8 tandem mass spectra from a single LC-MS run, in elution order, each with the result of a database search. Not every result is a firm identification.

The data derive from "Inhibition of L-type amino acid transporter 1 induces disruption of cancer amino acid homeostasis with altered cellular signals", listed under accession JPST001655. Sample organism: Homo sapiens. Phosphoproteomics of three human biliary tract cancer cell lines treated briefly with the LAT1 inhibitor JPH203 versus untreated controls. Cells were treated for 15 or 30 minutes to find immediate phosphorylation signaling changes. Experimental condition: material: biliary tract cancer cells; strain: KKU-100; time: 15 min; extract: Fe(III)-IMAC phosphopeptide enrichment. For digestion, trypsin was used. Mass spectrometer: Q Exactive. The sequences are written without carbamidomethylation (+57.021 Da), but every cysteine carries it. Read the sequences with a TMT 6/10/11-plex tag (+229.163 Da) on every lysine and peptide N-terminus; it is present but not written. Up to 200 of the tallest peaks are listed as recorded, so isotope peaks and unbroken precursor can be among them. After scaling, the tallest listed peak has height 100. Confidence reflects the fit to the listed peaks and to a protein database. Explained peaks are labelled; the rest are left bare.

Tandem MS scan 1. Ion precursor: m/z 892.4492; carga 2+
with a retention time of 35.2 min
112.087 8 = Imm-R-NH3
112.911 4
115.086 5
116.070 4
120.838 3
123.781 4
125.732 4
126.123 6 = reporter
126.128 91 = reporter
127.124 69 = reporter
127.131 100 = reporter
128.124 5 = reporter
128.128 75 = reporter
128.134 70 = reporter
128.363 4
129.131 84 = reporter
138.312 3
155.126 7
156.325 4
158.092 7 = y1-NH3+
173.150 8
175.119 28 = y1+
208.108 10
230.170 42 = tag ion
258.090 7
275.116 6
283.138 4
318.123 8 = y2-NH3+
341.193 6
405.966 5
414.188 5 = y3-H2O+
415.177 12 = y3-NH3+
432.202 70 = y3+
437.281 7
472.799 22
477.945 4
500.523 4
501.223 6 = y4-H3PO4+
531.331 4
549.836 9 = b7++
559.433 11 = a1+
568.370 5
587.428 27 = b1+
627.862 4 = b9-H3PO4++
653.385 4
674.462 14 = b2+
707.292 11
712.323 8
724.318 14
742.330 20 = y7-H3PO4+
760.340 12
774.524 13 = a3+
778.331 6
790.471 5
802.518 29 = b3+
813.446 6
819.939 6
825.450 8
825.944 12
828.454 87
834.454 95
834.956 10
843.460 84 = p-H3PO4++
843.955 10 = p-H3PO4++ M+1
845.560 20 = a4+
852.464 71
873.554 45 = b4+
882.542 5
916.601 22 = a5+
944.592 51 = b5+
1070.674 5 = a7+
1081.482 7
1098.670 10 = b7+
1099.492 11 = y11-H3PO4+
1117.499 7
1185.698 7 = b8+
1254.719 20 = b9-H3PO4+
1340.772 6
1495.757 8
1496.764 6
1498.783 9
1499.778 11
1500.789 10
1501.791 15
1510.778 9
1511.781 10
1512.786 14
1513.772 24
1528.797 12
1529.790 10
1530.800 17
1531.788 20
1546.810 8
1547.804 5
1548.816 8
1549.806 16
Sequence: KSQAAPGSS(+79.97)PCR 99%
Precursor error: -0.8 ppm; Share of listed intensity explained: 60%; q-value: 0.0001; Order not fixed by the main ion series: P6-G7, P10-C11

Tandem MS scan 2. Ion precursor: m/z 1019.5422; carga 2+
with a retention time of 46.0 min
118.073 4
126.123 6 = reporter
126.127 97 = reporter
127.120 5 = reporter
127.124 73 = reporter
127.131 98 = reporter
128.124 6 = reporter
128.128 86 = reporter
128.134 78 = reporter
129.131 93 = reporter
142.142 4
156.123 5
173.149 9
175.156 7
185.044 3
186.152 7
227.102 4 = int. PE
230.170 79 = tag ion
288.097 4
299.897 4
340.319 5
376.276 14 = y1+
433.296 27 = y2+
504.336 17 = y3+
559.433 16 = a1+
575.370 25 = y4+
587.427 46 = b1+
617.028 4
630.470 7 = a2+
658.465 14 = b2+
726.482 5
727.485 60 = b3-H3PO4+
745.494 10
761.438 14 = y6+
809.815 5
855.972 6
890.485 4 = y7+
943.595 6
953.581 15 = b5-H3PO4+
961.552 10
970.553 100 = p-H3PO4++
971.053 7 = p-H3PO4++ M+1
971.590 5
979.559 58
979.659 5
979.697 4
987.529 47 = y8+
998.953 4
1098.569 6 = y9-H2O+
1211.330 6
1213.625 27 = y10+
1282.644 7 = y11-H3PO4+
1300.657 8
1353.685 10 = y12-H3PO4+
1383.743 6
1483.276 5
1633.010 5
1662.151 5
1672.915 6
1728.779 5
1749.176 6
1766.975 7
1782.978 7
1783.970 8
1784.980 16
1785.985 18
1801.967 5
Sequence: KAS(+79.97)PEPEGEAAGK 99%
Precursor error: -2.6 ppm; Share of listed intensity explained: 79%; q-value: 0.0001; Order not fixed by the main ion series: P4-E5, G8-E9

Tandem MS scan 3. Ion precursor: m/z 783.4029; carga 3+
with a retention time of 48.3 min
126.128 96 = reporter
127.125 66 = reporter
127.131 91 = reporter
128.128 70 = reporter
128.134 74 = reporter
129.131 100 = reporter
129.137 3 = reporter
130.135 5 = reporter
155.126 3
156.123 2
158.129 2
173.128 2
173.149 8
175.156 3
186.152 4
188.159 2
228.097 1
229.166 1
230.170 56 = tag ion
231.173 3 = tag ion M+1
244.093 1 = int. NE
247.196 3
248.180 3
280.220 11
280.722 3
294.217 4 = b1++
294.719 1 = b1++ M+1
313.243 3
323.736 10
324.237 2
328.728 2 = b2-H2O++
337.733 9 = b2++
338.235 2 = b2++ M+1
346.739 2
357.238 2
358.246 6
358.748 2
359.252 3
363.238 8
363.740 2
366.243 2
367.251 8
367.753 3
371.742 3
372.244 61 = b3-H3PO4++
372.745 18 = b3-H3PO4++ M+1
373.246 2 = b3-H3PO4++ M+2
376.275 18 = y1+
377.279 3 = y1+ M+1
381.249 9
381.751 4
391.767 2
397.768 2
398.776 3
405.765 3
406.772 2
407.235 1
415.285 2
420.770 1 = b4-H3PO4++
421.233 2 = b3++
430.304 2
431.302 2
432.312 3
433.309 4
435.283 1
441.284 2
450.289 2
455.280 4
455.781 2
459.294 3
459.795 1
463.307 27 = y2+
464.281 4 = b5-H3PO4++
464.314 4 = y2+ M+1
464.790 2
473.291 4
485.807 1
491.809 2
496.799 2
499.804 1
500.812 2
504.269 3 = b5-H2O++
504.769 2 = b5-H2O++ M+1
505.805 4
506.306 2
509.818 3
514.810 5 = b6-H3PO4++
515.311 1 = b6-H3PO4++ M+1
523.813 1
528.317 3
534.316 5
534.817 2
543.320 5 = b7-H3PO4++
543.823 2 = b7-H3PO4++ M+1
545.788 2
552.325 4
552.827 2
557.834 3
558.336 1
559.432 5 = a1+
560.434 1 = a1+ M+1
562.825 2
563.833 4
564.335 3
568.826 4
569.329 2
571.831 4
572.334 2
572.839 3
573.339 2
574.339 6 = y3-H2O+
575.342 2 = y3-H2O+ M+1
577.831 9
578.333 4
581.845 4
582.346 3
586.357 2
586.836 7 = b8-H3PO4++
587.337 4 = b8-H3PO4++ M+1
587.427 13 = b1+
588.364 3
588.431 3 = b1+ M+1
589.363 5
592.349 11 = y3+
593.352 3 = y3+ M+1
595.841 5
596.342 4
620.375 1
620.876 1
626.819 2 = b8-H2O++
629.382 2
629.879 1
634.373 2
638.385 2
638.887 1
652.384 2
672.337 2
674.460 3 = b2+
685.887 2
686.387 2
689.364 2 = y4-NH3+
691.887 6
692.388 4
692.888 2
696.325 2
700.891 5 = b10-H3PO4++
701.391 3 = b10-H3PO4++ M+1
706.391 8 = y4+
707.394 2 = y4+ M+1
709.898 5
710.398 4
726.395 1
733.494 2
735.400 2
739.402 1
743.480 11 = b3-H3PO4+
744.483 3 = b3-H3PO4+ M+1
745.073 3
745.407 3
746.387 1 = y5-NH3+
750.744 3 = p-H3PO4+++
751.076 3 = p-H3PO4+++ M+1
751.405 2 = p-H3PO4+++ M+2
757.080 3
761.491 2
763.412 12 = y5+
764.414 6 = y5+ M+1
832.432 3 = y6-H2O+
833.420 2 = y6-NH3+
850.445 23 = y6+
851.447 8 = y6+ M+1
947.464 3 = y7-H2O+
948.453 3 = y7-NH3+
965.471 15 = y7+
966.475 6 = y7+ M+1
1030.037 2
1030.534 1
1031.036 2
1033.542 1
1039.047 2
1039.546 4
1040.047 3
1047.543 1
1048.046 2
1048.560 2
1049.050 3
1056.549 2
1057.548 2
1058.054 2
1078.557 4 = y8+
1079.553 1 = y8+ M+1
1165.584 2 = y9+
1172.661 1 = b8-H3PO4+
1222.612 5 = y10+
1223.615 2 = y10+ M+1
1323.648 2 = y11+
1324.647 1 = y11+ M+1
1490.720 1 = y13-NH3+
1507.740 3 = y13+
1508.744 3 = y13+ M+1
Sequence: KSS(+79.97)PSTGSLDSGNESK 95%
Precursor error: -0.3 ppm; Share of listed intensity explained: 73%; Order not fixed by the main ion series: P4-S5

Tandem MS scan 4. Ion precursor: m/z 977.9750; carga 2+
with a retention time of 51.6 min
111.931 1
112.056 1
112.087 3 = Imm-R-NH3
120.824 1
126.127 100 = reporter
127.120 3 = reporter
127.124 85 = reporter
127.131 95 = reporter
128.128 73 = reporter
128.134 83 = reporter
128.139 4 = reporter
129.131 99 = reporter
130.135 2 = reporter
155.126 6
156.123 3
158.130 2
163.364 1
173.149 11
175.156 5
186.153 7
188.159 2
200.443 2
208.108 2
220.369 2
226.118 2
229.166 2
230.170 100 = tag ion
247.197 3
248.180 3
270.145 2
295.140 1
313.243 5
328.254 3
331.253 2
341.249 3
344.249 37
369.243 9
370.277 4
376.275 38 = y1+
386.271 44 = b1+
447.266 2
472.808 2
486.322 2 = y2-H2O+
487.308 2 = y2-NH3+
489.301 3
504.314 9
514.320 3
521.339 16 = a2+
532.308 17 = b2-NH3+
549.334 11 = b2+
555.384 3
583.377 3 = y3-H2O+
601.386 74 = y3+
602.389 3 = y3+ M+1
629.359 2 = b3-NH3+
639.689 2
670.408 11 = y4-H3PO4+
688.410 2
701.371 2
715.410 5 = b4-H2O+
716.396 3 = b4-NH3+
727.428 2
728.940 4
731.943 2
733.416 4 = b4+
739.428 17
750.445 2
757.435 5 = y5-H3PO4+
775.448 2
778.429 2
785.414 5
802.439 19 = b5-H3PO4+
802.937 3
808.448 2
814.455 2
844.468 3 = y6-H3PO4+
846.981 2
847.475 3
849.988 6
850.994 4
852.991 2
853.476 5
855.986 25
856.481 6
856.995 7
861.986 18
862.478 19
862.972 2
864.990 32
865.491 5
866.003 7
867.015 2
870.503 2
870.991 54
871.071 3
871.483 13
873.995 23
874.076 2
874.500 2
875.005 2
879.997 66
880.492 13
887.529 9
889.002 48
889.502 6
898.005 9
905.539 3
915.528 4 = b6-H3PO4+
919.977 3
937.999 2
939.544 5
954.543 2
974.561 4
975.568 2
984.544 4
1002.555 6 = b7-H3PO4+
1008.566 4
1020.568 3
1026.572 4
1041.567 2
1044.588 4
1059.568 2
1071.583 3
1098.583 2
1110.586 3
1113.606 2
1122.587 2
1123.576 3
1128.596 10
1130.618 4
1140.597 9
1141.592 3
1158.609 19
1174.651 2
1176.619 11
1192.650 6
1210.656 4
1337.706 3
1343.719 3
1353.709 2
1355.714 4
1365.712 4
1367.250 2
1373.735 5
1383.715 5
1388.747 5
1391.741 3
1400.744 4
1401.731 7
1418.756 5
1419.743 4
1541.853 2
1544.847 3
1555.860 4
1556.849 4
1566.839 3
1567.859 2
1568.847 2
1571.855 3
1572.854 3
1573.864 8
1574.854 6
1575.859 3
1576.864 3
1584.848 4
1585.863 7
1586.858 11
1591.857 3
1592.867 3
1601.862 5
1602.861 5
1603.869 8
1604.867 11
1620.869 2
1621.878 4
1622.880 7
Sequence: RYPSS(+79.97)ISSS(+79.97)PQK 60% / RYPS(+79.97)SISSS(+79.97)PQK 30%
Positional isomers that this scan does not fully resolve.

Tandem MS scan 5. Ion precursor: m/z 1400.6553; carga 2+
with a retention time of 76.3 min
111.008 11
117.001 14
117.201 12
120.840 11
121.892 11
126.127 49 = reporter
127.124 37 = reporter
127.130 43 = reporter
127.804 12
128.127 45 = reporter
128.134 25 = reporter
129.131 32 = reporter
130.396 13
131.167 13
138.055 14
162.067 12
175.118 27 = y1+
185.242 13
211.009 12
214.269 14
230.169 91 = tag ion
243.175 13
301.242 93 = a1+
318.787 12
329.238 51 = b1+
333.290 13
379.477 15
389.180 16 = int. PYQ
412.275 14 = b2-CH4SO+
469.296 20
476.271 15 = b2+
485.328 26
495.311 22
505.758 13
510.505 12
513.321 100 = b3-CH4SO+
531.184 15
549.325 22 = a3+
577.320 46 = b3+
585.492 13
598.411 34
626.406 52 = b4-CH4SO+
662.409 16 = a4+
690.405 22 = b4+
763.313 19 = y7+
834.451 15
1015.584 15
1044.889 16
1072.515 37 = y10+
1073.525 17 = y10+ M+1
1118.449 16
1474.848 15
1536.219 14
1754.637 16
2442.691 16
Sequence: VM(+15.99)TIPYQPMPASS(+79.97)PVICAGGQDR 60% / VM(+15.99)TIPY(+79.97)QPMPASSPVICAGGQDR 25% / VM(+15.99)TIPYQPMPAS(+79.97)SPVICAGGQDR 5%
Positional isomers that this scan does not fully resolve.

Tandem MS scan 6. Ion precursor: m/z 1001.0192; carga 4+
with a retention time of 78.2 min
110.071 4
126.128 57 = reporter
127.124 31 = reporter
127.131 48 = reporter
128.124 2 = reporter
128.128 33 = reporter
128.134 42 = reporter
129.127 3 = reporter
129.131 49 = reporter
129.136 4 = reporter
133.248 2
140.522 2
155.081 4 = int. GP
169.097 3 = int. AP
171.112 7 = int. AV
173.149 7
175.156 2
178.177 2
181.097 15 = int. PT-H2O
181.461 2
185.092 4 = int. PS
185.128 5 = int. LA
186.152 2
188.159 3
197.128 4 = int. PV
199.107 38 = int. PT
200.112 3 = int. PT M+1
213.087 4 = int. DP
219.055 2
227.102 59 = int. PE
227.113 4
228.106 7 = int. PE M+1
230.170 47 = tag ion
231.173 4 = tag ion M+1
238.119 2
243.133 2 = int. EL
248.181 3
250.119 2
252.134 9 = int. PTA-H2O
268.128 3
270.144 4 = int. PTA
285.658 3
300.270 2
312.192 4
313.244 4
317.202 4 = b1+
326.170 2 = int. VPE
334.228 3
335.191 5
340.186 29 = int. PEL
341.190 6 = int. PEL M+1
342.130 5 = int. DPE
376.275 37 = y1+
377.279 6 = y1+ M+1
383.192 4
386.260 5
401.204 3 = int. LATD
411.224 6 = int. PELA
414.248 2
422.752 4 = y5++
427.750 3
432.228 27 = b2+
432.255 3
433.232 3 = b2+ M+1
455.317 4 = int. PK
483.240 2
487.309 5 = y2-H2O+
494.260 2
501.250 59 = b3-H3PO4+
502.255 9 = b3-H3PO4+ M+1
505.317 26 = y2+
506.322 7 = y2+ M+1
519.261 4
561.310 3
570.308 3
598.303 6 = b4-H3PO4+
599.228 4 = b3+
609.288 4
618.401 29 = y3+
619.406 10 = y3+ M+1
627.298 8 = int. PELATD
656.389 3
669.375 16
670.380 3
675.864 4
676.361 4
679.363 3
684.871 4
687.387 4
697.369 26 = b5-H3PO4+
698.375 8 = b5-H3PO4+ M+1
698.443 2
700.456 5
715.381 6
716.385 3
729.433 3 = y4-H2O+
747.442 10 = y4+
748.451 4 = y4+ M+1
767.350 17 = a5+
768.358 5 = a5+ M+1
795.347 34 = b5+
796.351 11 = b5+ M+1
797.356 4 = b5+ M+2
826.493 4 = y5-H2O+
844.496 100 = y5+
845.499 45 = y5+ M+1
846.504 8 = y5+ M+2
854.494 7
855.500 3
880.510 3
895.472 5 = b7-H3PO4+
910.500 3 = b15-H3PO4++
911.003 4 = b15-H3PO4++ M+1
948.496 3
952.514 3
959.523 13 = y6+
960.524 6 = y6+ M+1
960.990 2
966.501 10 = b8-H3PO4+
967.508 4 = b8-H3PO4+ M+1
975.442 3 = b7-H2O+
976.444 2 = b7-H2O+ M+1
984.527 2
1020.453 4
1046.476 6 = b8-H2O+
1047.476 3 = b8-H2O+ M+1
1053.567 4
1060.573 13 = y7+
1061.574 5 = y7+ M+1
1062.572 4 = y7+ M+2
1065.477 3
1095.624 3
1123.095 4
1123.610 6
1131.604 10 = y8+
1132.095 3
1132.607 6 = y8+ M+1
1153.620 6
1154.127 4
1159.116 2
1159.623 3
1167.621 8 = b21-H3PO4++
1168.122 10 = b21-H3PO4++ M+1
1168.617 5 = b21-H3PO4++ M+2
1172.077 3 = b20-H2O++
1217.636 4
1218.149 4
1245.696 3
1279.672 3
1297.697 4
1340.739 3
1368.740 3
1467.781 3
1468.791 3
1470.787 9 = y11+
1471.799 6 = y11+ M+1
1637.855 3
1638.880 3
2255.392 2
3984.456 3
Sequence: SDS(+79.97)PVPTAPTSGGPKPSTASAVPELATDPELEK 99%
Precursor error: -1.5 ppm; Share of listed intensity explained: 82%; Order not fixed by the main ion series: P4-V5, P6-V22, P23-L25

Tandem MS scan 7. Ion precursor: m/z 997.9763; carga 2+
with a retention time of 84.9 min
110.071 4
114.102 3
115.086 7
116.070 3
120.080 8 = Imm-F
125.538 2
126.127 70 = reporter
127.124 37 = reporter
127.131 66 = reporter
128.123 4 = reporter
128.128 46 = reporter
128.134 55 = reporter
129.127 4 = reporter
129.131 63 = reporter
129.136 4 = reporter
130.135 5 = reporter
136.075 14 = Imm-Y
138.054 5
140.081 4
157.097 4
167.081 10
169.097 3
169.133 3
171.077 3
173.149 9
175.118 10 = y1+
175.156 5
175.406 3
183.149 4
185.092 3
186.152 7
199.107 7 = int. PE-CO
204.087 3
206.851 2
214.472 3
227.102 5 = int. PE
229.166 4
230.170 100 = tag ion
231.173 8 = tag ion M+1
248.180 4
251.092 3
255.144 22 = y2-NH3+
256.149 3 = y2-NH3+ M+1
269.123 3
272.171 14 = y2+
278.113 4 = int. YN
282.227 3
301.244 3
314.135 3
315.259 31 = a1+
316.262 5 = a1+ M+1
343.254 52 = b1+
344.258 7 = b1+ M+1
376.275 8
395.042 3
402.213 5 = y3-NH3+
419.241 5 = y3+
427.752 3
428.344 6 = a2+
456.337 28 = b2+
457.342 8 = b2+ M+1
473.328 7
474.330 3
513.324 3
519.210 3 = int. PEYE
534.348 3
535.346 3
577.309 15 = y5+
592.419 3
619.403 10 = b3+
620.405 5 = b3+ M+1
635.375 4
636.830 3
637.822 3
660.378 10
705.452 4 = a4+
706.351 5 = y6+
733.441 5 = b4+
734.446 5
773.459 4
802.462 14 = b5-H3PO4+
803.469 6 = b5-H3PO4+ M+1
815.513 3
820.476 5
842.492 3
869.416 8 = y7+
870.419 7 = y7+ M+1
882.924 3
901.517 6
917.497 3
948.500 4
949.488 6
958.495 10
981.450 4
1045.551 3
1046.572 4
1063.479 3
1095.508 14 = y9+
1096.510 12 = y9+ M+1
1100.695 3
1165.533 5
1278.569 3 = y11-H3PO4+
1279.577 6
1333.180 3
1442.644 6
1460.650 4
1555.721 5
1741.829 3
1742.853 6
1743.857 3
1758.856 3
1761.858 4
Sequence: LLYNS(+79.97)PEYEASFPR 99%
Precursor error: -0.5 ppm; Share of listed intensity explained: 74%; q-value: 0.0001; Order not fixed by the main ion series: P6-E7, A10-S11

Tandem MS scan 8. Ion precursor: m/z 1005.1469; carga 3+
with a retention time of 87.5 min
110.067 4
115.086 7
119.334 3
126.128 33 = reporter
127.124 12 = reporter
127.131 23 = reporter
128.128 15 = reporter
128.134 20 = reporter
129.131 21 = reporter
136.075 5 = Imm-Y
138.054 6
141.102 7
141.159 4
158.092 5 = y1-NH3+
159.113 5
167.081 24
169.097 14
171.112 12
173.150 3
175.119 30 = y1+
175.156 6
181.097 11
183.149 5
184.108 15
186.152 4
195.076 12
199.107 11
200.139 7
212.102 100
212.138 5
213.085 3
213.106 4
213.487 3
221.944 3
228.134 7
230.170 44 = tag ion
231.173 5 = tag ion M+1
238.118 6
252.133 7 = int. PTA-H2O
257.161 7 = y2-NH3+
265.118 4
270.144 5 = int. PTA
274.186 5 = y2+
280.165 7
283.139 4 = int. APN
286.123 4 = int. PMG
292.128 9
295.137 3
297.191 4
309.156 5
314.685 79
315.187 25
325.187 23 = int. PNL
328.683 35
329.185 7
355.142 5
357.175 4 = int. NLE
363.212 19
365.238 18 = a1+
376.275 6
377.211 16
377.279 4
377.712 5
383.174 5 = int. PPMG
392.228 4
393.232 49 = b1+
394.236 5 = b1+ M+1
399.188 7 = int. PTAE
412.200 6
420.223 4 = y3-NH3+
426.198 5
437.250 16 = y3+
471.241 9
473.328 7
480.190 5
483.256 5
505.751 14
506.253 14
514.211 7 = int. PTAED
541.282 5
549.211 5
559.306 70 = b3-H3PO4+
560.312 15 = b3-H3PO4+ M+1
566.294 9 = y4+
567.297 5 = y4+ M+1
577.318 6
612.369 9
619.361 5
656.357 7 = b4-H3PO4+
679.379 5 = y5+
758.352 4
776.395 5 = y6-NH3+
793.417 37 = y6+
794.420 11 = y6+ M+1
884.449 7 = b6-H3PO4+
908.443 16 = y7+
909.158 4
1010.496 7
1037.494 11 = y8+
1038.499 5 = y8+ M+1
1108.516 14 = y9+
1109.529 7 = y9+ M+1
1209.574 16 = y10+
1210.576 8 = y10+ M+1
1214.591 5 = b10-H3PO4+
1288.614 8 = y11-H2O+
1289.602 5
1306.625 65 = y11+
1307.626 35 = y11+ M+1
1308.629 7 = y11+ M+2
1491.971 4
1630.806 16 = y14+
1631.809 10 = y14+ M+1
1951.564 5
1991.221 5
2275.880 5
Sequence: YPS(+79.97)PPMGSVSAPNLPTAEDNLEYVR 99%
Precursor error: +1.5 ppm; Share of listed intensity explained: 54%; Order not fixed by the main ion series: P2-A11, P12-L14